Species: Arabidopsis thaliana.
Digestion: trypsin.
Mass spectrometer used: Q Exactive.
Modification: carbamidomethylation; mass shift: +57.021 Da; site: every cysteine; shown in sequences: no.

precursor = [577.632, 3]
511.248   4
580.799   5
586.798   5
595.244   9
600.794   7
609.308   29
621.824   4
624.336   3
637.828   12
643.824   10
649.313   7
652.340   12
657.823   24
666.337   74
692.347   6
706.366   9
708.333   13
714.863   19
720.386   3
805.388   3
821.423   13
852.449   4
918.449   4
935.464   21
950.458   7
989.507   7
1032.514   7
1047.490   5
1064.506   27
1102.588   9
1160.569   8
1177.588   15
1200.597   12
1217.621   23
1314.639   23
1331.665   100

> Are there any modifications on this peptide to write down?
Modifications to report: none.

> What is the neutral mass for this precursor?
A neutral mass of 1729.874 Da follows from (m/z − 1.00728) × 3.

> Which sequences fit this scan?
GPLENLLDHLDNPVAN
How sure: firm
Alternative assignments: none in contention

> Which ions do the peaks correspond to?
1331.665 b12 | 666.337 b12 2+ | 609.308 b11 2+ | 657.823 b12-NH3 2+ | 1314.639 b12-NH3 | 1217.621 b11 | 714.863 b13 2+ | 1200.597 b11-NH3 | 1102.588 b10 | 600.794 b11-NH3 2+ | 989.507 b9 | 511.248 b5 | 852.449 b8 | 720.386 b7-NH3 | 624.336 b6

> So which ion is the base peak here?
That peak, m/z 1331.665, is b12: the first 12 residues (GPLENLLDHLDN), charge 1+.